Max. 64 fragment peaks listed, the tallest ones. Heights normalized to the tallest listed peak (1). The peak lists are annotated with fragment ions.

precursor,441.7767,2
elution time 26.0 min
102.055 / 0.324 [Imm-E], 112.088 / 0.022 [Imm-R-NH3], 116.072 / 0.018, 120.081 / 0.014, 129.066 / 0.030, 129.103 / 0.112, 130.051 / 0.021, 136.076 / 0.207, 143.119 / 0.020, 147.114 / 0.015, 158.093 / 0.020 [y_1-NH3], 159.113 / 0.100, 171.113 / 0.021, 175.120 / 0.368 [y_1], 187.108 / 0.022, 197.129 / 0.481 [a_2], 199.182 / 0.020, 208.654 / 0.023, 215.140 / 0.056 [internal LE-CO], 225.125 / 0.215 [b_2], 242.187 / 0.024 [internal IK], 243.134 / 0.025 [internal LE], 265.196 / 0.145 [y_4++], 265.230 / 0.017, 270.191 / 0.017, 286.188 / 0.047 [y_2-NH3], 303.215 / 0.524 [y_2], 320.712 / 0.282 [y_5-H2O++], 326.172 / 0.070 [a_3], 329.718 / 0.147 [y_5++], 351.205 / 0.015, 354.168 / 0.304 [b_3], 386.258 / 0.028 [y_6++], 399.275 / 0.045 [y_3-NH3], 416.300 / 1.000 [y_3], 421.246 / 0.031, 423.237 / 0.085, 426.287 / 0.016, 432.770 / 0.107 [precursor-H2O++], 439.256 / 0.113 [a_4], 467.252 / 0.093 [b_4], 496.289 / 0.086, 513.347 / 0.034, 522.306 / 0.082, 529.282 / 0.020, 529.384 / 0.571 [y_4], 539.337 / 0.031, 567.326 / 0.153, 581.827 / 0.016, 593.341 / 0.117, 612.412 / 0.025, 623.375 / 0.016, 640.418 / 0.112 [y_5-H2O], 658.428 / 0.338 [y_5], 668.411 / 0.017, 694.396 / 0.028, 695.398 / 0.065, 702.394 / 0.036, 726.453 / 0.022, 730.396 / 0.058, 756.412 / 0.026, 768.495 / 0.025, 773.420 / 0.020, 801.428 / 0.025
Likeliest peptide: [Gln->pyro-Glu]-QLEIIKR
Certainty: almost certain, 99%
Mods: cyclisation to pyroglutamate on the N-terminus
Formula: C40H71N11O11
Calculated monoisotopic mass: 881.5335 Da
Cleavages seen: 6 of 6
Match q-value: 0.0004
Protein match: Tyrosine--tRNA ligase (tyrS, A0A1M6F513)
Residues: 7-13
Measured neutral mass: 881.539 Da
Order not fixed by the main ion series: none

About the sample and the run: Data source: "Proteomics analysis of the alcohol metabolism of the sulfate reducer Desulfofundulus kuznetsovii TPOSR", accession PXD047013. The sample was sourced from Desulfofundulus sp. TPOSR. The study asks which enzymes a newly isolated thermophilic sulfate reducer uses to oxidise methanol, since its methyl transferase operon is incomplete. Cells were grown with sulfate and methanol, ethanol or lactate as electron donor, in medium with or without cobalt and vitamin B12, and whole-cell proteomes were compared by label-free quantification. Recorded for this sample: strain: TPOSR (DSM 110707); genome: GCF_011393055.1; material: cells; treatment: lactate (20 mM) as electron donor; time: mid-exponential phase. The proteins underwent trypsin digestion. The mass spectrometer used was Orbitrap Exploris 480, with HCD as the fragmentation method.